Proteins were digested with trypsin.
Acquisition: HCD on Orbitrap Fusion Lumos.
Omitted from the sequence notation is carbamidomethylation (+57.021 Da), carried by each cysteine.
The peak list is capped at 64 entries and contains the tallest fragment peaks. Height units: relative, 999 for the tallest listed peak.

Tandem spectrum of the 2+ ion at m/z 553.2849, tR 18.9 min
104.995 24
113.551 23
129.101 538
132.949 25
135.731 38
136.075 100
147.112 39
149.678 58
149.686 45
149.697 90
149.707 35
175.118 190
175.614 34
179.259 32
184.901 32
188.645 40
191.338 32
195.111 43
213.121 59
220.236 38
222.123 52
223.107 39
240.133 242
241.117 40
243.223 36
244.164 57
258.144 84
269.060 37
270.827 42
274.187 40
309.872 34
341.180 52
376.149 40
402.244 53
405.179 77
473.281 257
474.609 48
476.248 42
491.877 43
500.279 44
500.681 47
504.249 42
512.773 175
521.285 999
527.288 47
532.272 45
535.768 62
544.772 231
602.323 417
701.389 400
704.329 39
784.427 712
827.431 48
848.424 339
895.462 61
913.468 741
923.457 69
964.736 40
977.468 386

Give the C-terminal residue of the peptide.
Arginine, written R.

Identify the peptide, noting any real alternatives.
#1 KEM[Oxidation]VEANLR: high, 99%

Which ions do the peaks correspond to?
m/z 521.285: precursor-CH4SO++
m/z 913.468: y8-CH4SO
m/z 784.427: y7-CH4SO
m/z 602.323: y5
m/z 701.389: y6
m/z 977.468: y8
m/z 848.424: y7
m/z 473.281: y4
m/z 240.133: b2-H2O
m/z 544.772: precursor-NH3++
m/z 175.118: y1
m/z 258.144: b2
m/z 405.179: b3
m/z 402.244: y3
m/z 341.180: b3-CH4SO
m/z 504.249: b4
m/z 476.248: a4
m/z 241.117: b2-NH3
m/z 704.329: b6

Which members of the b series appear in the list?
b2, b3, b4 and b6.